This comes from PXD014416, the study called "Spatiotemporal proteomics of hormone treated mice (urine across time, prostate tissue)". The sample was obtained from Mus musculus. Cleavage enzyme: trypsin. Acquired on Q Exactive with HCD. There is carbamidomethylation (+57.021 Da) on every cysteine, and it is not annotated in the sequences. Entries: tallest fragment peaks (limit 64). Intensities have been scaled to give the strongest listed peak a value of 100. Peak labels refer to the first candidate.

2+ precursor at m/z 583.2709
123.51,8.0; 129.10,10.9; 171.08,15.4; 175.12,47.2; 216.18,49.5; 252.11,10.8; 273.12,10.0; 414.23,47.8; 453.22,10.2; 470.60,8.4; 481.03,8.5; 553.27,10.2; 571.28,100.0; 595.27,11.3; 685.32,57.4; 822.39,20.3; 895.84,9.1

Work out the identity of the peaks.
  175.12 y1 +R
  571.28 y5
  685.32 y6 +N
  822.39 y7 +H
  273.12 b3 +ASN
  553.27 y5-H2O
  252.11 int(HN)

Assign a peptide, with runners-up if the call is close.
1. ASNAHNPPSDR, 0.99

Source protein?
Monocarboxylate transporter 2 (Slc16a7, O70451), residues 468 to 478.